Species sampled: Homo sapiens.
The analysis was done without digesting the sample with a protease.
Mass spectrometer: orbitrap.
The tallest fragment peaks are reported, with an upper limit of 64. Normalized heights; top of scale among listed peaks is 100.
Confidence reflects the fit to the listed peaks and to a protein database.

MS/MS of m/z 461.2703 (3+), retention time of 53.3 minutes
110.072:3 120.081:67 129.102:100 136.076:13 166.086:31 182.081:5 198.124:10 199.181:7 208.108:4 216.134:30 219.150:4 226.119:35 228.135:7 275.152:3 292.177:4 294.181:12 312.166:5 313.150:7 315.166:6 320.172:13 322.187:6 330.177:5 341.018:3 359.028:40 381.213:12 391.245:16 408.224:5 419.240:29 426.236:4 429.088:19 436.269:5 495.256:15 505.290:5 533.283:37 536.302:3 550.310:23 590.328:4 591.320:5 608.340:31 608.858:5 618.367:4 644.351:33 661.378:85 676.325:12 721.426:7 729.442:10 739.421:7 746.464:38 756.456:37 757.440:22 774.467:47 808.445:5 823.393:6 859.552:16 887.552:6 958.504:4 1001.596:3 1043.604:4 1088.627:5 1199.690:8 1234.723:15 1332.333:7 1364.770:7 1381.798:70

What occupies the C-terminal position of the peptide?
Residue: phenylalanine (F).

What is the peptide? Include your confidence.
RYVNKILNSKF
Match confidence: very strong, 99%

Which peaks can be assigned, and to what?
ion	m/z
imm. F	120.081
imm. Y	136.076
y1	166.086
SK-H2O internal	198.124
SK internal	216.134
LN internal	228.135
a2	292.177
y2	294.181
NSK-H2O internal	312.166
LNS internal	315.166
b2	320.172
b5-H2O 2+	322.187
NSK internal	330.177
y3	381.213
a3	391.245
b3	419.240
y4	495.256
a4	505.290
b4	533.283
b9-NH3 2+	536.302
y5-H2O	590.328
y5	608.340
b10 2+	608.858
b5-NH3	644.351
b5	661.378
y6	721.426
a6	746.464
b6-H2O	756.456
b6-NH3	757.440
b6	774.467
a7	859.552
b7	887.552
b8	1001.596
b9	1088.627
b10-NH3	1199.690
p	1381.798

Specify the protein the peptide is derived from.
N-acetylglucosamine-1-phosphotransferase subunits alpha/beta (GNPTAB, Q3T906), residues 936 to 946.